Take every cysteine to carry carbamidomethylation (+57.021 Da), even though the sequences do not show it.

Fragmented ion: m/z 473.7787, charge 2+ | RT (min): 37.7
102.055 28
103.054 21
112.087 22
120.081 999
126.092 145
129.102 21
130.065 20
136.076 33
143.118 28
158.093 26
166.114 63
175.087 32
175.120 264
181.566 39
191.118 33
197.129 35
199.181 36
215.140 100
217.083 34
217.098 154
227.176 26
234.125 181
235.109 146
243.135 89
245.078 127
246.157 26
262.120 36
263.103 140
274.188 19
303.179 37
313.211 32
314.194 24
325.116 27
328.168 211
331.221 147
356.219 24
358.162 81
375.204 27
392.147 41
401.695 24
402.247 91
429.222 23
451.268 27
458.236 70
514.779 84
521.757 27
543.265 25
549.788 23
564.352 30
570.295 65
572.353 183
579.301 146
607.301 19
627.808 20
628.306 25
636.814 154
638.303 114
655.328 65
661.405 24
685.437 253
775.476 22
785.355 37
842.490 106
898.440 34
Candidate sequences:
1. NFLK[Acetyl]VQR (confidence 99%)
PTMs: acetylation on K4 | Molecular formula: C43H71N13O11 | Calculated monoisotopic mass: 945.5396 Da | Error: +3.4 ppm | Matched intensity: 44% | Bonds covered: 5 of 6 | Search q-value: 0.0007 | Protein match: DNA repair and recombination protein RDH54 (RDH54, P38086) | Position in protein: 434-440 | Taxon: Saccharomyces cerevisiae
Peak annotations:
112.087	R-NH3 immonium
120.081	F immonium
126.092	K(ac)-NH3 immonium
143.118	K(ac) immonium
158.093	y1-NH3
175.120	y1
234.125	a2
262.120	b2
303.179	y2
375.204	b3
402.247	y3
572.353	y4
685.437	y5

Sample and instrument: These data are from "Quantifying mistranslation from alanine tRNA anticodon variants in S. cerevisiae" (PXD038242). Origin (species): Saccharomyces cerevisiae. Recorded for this sample: material: cells; medium: medium lacking leucine and uracil. Proteolytic enzyme: trypsin. Acquisition details: instrument Orbitrap Eclipse, fragmentation HCD.